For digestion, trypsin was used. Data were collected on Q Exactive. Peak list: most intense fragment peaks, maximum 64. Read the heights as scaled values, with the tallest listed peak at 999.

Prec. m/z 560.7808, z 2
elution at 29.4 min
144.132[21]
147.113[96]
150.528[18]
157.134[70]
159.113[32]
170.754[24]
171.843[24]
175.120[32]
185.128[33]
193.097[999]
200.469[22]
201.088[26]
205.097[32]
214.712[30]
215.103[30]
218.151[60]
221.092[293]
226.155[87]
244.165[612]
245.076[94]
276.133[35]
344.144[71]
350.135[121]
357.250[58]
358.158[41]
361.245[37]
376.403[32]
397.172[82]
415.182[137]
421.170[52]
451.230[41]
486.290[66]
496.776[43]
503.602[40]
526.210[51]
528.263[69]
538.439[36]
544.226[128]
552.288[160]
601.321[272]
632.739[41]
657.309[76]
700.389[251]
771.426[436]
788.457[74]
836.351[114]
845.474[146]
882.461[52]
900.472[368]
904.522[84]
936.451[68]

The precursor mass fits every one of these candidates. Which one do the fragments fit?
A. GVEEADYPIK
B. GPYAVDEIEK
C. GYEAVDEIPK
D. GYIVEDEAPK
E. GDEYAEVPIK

The peptide is GYEAVDEIPK (C).

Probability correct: 99%
Peaks accounted for: a2+ = 193.097; y2+ = 244.165; y7+ = 771.426; y8+ = 900.472; b2+ = 221.092; y5+ = 601.321; y6+ = 700.389; EAVD internal = 415.182; b3+ = 350.135; y1+ = 147.113; DE internal = 245.076; y2-H2O+ = 226.155; VDE internal = 344.144; y4+ = 486.290; y3+ = 357.250; b4+ = 421.170; y8-H2O+ = 882.461; VD internal = 215.103; EA internal = 201.088